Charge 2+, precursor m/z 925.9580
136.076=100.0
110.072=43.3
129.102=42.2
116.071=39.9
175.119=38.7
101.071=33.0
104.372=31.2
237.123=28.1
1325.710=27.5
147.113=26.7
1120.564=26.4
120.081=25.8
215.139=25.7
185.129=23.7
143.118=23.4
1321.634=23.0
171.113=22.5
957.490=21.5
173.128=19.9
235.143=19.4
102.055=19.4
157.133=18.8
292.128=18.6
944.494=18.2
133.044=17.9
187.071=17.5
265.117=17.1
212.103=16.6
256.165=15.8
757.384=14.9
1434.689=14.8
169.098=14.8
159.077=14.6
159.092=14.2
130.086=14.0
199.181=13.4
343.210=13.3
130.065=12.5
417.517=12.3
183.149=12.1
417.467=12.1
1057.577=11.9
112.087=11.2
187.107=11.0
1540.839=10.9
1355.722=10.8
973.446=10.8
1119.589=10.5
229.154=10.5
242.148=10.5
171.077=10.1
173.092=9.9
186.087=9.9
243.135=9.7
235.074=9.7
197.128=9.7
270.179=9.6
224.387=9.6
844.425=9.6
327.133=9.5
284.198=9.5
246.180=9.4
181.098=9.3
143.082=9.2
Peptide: QRETLESLYQGESTLP
Match confidence: probable, 90%
Modified residues: none
Precursor mass error: -2.3 ppm
Share of listed intensity explained: 25%
Species: Bordetella bronchiseptica
Measured neutral mass: 1849.901 Da
Residues the ladder does not order: Q1-E6, Q10-E12, S13-T14
Fragment ions:
101.071  a1
102.055  Imm-E
112.087  Imm-R-NH3
116.071  y1
136.076  Imm-Y
229.154  y2
757.384  b6
844.425  b7
957.490  b8
1120.564  b9
1434.689  b12

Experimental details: Sample organism: Bordetella bronchiseptica. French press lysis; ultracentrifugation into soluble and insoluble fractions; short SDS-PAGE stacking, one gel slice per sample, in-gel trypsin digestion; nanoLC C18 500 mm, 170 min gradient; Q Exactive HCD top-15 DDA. Enzyme used for proteolysis: trypsin. The experiment used Q Exactive as its mass spectrometer.